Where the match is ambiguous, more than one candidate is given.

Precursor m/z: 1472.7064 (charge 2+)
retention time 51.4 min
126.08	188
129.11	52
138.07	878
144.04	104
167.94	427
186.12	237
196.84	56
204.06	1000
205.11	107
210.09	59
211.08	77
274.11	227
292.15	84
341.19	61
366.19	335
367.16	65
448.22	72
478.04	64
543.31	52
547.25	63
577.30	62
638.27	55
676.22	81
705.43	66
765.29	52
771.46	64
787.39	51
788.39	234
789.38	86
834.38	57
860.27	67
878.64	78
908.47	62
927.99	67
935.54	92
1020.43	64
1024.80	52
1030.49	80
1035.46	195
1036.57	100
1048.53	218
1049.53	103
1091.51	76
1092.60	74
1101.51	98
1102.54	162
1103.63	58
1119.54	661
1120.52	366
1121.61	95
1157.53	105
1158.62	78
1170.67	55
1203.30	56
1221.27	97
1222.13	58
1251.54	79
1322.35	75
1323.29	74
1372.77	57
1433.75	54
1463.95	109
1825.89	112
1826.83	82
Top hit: KLSENTDFLAPGVSSFTDSNQ[Deamidated]QESITK (moderate, 80%)
Peaks accounted for: y4 448.22; y5 577.30; y6 705.43; y7 834.38; y9 1035.46; y11 1251.54; y17 1825.89; b7 788.39; b8 935.54; b9 1048.53; b10 1119.54; b13 1372.77; y1-H2O 129.11; b7-NH3 771.46; b9-H2O 1030.49; b10-H2O 1101.51; b10-NH3 1102.54; a9 1020.43; a10 1091.51; parent-H2O 2+ 1463.95; b7 13C 789.38; y9 13C 1036.57; b9 13C 1049.53; b10-NH3 13C 1103.63; b10 13C 1120.52; y17 13C 1826.83

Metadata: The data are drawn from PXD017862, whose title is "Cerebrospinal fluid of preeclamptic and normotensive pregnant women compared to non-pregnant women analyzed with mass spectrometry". The analysed material came from Homo sapiens. Experimental condition: material: cerebrospinal fluid. The enzyme used for digestion was trypsin. Spectra were acquired by HCD fragmentation; the instrument was Orbitrap Fusion Lumos. Fragments were measured at unit resolution, so match them within 0.5 m/z.